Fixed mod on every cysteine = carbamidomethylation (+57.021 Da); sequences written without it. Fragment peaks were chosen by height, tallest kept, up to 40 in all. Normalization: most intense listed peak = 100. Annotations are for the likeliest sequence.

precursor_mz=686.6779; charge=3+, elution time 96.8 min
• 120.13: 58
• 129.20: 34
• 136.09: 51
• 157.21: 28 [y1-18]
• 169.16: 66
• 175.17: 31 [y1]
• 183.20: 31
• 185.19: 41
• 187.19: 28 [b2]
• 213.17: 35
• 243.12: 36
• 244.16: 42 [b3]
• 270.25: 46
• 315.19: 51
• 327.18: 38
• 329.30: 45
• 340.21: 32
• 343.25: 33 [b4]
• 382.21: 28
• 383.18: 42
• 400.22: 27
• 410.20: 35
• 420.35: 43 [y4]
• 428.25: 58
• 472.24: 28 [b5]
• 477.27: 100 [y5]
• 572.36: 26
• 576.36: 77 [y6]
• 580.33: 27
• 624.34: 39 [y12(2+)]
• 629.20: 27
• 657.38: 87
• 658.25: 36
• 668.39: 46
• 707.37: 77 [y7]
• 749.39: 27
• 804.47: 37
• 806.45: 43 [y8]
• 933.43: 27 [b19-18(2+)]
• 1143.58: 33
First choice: DAGVEPQDVLEVVMVGGSTR
Certainty: 99%
Other candidates: none in contention
Precursor mass error: +0.9 ppm
Matched intensity: 35%
Bond coverage: 11 of 19
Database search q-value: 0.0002
Observed mass: 2057.012 Da
Residues whose order the peaks leave open: D1-A2, P6-D8, V9-V12, G17-T19

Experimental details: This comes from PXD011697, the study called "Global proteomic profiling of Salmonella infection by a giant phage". Recorded for this sample: organism: Salmonella enterica serovar Typhimurium; material: cells; medium: M9CA medium with glucose. The digesting enzyme was trypsin. Measured on Orbitrap Fusion Lumos. Low-resolution MS/MS; allow 0.5 m/z on fragment masses.